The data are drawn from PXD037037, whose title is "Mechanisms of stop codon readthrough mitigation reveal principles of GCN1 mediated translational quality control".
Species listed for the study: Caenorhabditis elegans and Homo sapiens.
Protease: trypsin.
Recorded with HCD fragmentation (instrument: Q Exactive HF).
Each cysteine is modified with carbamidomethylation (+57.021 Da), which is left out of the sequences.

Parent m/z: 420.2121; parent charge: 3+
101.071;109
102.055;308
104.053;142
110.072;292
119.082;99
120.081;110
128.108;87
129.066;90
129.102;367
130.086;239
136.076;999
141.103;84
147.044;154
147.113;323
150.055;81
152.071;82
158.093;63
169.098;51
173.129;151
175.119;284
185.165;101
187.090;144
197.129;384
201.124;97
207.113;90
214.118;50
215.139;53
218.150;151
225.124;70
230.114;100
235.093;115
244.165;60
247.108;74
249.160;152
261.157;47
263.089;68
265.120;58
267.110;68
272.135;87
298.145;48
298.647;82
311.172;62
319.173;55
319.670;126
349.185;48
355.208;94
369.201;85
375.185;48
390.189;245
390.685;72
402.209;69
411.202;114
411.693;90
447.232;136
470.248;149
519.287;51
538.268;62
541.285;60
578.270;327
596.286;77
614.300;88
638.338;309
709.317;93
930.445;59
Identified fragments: 175.119 [y1], 369.201 [y3], 470.248 [y4], 541.285 [y5], 638.338 [y6], 319.670 [y6^2+], 930.445 [y8], 201.124 [b2], 158.093 [y1-NH3], 375.185 [y7-H2O^2+], 311.172 [b3-H2O], 173.129 [a2], 230.114 [ATG internal], 101.071 [Imm-Q], 102.055 [Imm-E], 110.072 [Imm-H], 136.076 [Imm-Y]
First choice: VTQYEPATGHR [confident, 99%]
Modified residues: none; Elemental formula: C54H83N17O18; Calculated monoisotopic mass: 1257.6102 Da; Error: +3.4 ppm; Share of listed intensity explained: 38%; Backbone bonds with an ion: 7 of 10; Protein match: Restriction endonuclease (CELE_F58F9.3, Q20990); Taxon: Caenorhabditis elegans; Precursor neutral mass: 1257.614 Da; Order taken from the database: V1-T2, Y4-E5, G9-H10